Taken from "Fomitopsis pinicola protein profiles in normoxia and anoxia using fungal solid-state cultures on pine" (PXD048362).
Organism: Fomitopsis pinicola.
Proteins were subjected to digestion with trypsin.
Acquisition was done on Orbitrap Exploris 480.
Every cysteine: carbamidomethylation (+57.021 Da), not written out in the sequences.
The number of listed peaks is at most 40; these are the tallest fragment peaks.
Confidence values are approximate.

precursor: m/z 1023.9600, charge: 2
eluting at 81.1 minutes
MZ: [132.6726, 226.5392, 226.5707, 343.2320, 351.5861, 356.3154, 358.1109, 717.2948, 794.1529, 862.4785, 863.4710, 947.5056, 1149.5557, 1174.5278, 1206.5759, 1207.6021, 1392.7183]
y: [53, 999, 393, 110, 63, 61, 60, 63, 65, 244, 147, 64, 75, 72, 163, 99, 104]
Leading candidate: SGSM(+15.99)EFSVGGDDPGAFFPVK, 60% or none of these, 40%
Measured neutral mass: 2045.905 Da
Annotated peaks:
| m/z | ion |
|---|---|
| 862.4785 | y8 |
| 1206.5759 | y12 |
| 343.2320 | y3 |
| 1149.5557 | y11 |